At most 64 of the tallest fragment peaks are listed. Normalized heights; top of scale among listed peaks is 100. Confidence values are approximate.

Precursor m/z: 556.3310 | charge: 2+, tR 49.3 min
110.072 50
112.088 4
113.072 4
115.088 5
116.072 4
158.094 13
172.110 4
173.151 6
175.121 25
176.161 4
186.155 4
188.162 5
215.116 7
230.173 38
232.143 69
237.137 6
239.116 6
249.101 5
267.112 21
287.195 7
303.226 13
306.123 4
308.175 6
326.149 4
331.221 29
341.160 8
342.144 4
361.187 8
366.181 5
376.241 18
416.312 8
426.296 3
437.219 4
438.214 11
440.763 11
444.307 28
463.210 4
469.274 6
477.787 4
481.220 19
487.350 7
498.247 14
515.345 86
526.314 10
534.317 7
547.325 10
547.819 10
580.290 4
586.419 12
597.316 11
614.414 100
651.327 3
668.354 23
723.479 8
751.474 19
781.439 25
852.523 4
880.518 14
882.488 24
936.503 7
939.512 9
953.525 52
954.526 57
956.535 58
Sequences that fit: {"(tmt)-TIAVHEGR": "99%"}
Precursor mass error: +11.3 ppm
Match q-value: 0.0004
Species: Desulfitobacterium hafniense
Neutral mass: 1110.647 Da
Cleavage: one end was not made by the enzyme
Order taken from the database: none
Labelled peaks: 110.072 [immonium H], 112.088 [immonium R-NH3], 158.094 [y1-NH3], 175.121 [y1], 215.116 [y2-NH3], 230.173 [tag ion], 232.143 [y2], 237.137 [VH internal], 239.116 [HE-CO internal], 249.101 [HE-H2O internal], 267.112 [HE internal], 303.226 [a1], 308.175 [AVH internal], 331.221 [b1], 361.187 [y3], 366.181 [VHE internal], 376.241 [b5(2+)], 416.312 [a2], 426.296 [b2-H2O], 437.219 [AVHE internal], 440.763 [b6(2+)], 444.307 [b2], 469.274 [b7(2+)], 481.220 [y4-NH3], 487.350 [a3], 498.247 [y4], 515.345 [b3], 547.325 [precursor-H2O(2+)], 547.819 [precursor-NH3(2+)], 580.290 [y5-NH3], 586.419 [a4], 597.316 [y5], 614.414 [b4], 651.327 [y6-NH3], 668.354 [y6], 723.479 [a5], 751.474 [b5], 781.439 [y7], 852.523 [a6], 880.518 [b6]

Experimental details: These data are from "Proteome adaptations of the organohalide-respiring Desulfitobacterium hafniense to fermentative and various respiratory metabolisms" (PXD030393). The origin of the sample is Desulfitobacterium hafniense DCB-2. Protease used: trypsin. Data were collected with HCD fragmentation on Orbitrap Fusion Lumos.